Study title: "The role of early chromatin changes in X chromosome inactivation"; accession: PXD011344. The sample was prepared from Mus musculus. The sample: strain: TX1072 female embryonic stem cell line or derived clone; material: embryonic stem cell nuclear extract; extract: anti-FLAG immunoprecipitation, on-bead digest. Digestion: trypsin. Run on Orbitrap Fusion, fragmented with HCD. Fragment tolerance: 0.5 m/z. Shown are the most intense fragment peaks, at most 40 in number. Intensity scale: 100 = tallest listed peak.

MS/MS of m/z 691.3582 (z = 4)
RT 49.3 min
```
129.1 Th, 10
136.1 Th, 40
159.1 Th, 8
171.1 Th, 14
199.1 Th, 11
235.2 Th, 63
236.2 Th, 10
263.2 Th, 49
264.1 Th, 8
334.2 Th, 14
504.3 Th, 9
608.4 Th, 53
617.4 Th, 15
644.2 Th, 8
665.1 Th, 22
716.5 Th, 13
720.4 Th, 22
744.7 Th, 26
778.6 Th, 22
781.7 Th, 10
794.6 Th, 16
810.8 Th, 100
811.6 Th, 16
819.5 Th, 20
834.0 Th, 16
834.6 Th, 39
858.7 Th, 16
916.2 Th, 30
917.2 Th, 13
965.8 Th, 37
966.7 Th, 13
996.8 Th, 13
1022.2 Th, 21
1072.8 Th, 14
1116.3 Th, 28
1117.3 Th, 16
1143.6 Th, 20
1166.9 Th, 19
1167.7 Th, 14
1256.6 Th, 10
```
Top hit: VYAPTSTLVDQHYANEEKVLVTER [confident]
Chemical formula: C122H192N32O41; Calculated monoisotopic mass: 2761.3923 Da; Precursor mass error: +4.1 ppm; Cleavages seen: 13 of 23; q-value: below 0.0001; Observed mass: 2761.404 Da
Marked peaks:
  136.1 immonium Y
  235.2 a2
  263.2 b2
  334.2 b3
  504.3 y4
  617.4 y5
  644.2 y16+++ or y11++
  716.5 y6
  720.4 b7
  744.7 y19+++
  794.6 y13++
  810.8 y21+++
  858.7 y14++
  916.2 y15++
  965.8 y16++
  1022.2 y17++
  1072.8 y18++
  1116.3 y19++
  1166.9 y20++